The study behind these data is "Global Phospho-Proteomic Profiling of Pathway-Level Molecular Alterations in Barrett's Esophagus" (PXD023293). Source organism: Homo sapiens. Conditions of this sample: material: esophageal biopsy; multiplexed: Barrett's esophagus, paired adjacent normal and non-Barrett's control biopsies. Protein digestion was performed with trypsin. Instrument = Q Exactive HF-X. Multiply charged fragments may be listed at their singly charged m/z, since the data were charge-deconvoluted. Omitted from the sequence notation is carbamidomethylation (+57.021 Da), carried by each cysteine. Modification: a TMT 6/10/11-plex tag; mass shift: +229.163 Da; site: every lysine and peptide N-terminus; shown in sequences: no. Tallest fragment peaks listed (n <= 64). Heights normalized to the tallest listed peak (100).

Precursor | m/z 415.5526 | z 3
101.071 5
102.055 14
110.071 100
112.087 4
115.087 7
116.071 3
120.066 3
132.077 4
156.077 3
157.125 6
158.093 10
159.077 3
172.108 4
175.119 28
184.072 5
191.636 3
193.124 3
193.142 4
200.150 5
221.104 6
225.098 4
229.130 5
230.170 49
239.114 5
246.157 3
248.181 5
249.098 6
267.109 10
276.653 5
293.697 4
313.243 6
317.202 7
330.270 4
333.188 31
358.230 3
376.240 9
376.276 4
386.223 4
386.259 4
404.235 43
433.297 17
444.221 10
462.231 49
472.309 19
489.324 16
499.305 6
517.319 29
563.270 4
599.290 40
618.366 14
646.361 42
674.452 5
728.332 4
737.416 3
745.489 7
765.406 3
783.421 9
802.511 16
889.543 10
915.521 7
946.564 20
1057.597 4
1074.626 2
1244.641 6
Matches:
- SSLEHESAR [99%]
Formula: C48[13C]4H86N15[15N]O19
Calculated mass: 1243.6360 Da
Share of listed intensity explained: 72%
Backbone bonds with an ion: 8 of 8
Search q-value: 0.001
Observed mass: 1243.636 Da
Termini: one end was not made by the enzyme
Residues the ladder does not order: none
Fragment matches: 175.119: y1+ +R, 246.157: y2+ +A, 333.188: y3+ +S, 462.231: y4+ +E, 599.290: y5+ +H, 728.332: y6+ +E, 317.202: b1+ +S, 404.235: b2+ +S, 517.319: b3+ +L, 646.361: b4+ +E, 783.421: b5+ +H, 158.093: y1-NH3+, 229.130: y2-NH3+, 444.221: y4-H2O+, 386.223: b2-H2O+, 499.305: b3-H2O+, 765.406: b5-H2O+, 376.240: a2+, 489.324: a3+, 618.366: a4+, 1244.641: parent+, 159.077: int. SA, 239.114: int. EH-CO, 249.098: int. EH-H2O, 267.109: int. EH, 102.055: E immonium, 110.071: H immonium, 112.087: R-NH3 immonium, 230.170: intact tag